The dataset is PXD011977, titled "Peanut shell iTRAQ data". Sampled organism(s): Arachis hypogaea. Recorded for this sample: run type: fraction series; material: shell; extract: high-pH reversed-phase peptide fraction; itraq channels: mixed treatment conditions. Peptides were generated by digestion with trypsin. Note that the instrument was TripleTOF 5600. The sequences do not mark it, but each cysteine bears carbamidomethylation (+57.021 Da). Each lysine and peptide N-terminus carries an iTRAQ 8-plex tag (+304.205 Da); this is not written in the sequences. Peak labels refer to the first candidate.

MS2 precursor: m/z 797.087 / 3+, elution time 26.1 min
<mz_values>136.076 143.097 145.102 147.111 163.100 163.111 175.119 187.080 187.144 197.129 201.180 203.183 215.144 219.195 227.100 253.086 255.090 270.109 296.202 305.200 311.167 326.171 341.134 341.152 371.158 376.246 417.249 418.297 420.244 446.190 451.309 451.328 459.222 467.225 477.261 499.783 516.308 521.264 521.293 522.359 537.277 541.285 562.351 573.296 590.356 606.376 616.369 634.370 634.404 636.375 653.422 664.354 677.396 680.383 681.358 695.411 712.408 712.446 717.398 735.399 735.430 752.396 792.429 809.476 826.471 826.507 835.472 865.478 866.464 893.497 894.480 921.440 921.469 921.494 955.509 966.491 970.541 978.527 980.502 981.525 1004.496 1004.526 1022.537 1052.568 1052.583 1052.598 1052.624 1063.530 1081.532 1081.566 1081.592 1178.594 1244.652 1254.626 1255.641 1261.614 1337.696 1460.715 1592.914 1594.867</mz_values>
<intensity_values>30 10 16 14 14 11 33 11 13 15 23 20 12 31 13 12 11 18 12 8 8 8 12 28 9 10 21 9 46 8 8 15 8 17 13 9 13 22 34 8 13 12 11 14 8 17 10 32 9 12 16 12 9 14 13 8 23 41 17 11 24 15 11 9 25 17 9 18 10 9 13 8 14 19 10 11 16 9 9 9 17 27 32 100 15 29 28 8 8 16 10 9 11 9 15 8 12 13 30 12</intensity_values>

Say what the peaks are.
175.119 is y1, 417.249 is y3, 516.308 is y4, 712.446 is y6, 826.471 is y7, 955.509 is y8, 1052.568 is y9, 1254.626 is y11, 420.244 is b1, 521.293 is b2, 634.370 is b3, 735.430 is b4, 792.429 is b5, 921.494 is b6, 1022.537 is b7, 1337.696 is b10, 695.411 is y6-NH3, 616.369 is b3-H2O, 717.398 is b4-H2O, 1004.526 is b7-H2O, 606.376 is a3, 893.497 is a6

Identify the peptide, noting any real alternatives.
DTITGETLSDPENPVVLER
Est. probability: 99%

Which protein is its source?
Elongation factor G, chloroplastic (Ahy_B01g053859, A0A445ASQ8), residues 467 to 485 (not unique: other genes encoding it, 1).

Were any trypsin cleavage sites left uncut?
Missed sites: 0.

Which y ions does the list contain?
y1, y3, y4, y6, y7, y8, y9 and y11.

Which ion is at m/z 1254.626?
The peak at m/z 1254.626 is the ion y11, which here means the last 11 residues (SDPENPVVLER), charge 1+.